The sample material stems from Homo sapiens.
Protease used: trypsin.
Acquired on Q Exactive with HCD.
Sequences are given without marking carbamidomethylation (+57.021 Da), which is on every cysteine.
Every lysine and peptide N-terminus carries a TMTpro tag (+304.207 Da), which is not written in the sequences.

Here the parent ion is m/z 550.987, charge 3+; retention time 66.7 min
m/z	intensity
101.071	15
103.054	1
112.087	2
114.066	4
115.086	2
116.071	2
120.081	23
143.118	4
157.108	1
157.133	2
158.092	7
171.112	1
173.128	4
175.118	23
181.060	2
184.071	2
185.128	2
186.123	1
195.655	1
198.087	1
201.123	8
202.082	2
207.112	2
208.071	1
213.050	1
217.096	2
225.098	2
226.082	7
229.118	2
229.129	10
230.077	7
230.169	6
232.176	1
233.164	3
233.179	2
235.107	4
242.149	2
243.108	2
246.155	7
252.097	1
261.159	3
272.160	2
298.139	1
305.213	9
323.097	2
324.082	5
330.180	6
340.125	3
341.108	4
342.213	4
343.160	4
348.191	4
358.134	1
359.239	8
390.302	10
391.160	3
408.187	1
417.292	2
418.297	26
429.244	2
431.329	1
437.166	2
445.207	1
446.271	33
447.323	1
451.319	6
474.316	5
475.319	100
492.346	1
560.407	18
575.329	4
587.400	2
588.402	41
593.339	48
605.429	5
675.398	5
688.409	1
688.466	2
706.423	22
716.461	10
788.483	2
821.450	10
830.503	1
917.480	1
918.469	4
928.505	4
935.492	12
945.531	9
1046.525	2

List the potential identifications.
LGLQNDLFSLAR
Probability correct: 0.99
Close rivals: -

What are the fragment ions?
475.32 = b2, 593.34 = y5, 588.40 = b3, 446.27 = y4, 418.30 = b1, 175.12 = y1, 120.08 = immonium F, 706.42 = y6, 560.41 = a3, 101.07 = immonium Q, 935.49 = y8, 716.46 = b4, 229.13 = y2-NH3, 390.30 = a1, 821.45 = y7, 305.21 = tag ion, 945.53 = b6, 201.12 = internal-SL, 359.24 = y3, 158.09 = y1-NH3, 246.16 = y2, 230.08 = internal-ND, 330.18 = internal-LFS-H2O, 928.51 = b6-NH3, 173.13 = internal-SL-CO, 143.12 = internal-GL-CO, 235.11 = internal-FS, 918.47 = y8-NH3, 343.16 = internal-NDL, 342.21 = y3-NH3, 575.33 = y5-H2O, 348.19 = internal-LFS, 261.16 = internal-LF, 233.16 = internal-LF-CO, 112.09 = immonium R-NH3, 429.24 = y4-NH3, 272.16 = internal-SLA, 207.11 = internal-FS-CO, 202.08 = internal-ND-CO, 185.13 = internal-LA, 1046.53 = y9-NH3, 688.47 = a4, 217.10 = internal-FS-H2O, 157.13 = internal-LA-CO, 243.11 = internal-QN, 242.15 = internal-LQ, 229.12 = internal-DL, 358.13 = internal-QND, 171.11 = internal-GL, 917.48 = y8-H2O, 157.11 = y1-H2O, 447.32 = a2, 830.50 = b5, 688.41 = y6-H2O

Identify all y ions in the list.
y1, y2, y3, y4, y5, y6, y7 and y8.

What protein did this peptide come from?
Puromycin-sensitive aminopeptidase (NPEPPS, P55786), residues 616 to 627.